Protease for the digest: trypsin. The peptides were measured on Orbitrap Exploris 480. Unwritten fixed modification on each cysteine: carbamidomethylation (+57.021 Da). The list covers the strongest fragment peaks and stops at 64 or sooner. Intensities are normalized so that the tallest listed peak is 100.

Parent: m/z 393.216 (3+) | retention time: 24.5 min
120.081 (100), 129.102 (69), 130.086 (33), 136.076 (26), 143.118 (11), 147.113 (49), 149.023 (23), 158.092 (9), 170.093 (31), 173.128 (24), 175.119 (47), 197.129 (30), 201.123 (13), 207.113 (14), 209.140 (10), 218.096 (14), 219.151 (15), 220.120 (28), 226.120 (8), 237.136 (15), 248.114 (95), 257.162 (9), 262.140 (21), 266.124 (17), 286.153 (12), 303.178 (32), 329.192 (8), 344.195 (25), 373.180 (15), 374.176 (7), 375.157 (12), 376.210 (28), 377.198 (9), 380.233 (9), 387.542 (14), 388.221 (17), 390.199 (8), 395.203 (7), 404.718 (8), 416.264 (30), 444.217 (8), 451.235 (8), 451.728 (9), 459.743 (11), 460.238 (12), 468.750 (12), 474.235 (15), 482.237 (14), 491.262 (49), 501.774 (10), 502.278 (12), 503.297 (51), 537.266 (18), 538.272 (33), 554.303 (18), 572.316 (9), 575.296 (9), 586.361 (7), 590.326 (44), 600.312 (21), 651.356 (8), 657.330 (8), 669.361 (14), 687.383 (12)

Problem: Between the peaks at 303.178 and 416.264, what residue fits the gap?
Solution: Gap 113.086: leucine or isoleucine (L/I), residue mass 113.084.

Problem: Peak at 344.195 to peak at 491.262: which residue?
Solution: The interval measures 147.067 and matches phenylalanine (F), residue mass 147.068.

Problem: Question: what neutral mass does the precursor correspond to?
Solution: First m/z − 1.00728, then × 3: 1176.626 Da.

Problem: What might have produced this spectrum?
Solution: {"KQSFPSSLQR": "firm"}

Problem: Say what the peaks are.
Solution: 120.081 b2-H2O^2 | 158.092 y1-NH3 | 175.119 y1 | 257.162 b2 | 286.153 y2-NH3 | 303.178 y2 | 344.195 b3 | 373.180 b7-NH3^2 | 387.542 p-NH3^3 | 416.264 y3 | 474.235 b4-NH3 | 491.262 b4 | 503.297 y4 | 572.316 y5-H2O | 590.326 y5 | 657.330 b6-H2O | 669.361 y6-H2O | 687.383 y6

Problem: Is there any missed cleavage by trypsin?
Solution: The sequence shows 1: after K1.

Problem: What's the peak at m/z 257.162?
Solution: m/z 257.162 corresponds to b2, i.e. the first 2 residues (KQ), charge 1+.